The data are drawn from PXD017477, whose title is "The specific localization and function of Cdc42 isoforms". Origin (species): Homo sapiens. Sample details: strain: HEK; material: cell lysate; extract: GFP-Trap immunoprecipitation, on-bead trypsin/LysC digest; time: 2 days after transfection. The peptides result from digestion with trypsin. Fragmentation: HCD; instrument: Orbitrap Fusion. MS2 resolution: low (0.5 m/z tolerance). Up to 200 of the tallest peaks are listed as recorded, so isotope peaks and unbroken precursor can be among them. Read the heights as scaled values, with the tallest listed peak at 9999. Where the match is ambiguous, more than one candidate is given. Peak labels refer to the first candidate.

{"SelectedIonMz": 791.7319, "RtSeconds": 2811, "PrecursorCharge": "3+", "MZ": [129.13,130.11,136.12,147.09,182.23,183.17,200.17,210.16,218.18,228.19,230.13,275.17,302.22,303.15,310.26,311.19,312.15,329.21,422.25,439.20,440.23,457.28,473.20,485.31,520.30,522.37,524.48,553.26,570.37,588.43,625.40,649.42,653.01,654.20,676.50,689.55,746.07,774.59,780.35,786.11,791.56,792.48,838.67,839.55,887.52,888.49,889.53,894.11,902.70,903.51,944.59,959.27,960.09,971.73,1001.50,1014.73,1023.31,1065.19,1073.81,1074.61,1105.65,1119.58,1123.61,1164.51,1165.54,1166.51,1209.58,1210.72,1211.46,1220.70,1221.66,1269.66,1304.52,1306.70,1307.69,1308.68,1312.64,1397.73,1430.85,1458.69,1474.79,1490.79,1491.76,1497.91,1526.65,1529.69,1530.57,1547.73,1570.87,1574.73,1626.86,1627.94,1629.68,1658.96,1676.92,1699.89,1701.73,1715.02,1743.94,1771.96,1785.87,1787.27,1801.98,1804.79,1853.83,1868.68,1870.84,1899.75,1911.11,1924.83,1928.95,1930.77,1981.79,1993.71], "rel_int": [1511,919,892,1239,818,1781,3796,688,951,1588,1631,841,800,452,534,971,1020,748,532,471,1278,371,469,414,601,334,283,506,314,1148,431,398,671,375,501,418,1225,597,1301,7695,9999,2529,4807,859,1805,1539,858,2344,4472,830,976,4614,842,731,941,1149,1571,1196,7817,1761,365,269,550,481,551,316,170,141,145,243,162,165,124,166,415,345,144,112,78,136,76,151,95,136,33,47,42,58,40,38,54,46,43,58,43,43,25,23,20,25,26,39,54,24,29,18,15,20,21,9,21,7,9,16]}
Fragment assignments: 129.13 y1-H2O, 147.09 y1, 200.17 a2 or y2-H2O, 210.16 b2-H2O, 218.18 y2, 228.19 b2, 311.19 b3-H2O, 312.15 b3-NH3, 329.21 b3, 439.20 b4-H2O, 440.23 b4-NH3, 457.28 b4, 520.30 y5, 524.48 y9^2, 553.26 b5-NH3, 570.37 b5, 588.43 y10^2, 649.42 y6, 653.01 y11^2, 746.07 y12^2, 786.11 precursor-H2O^3, 838.67 y14^2, 902.70 y15^2, 959.27 y16^2, 1014.73 b17^2, 1023.31 y17^2, 1073.81 y18^2
ID: QVTQLQGQWEQRLEESSQAK (near certain)
Chemical formula: C100H161N31O36 | Monoisotopic mass: 2372.1721 Da | Error: +0.8 ppm | Taxon: Homo sapiens | Residues the ladder does not order: Q1-V2, G7-Q8, R12-E14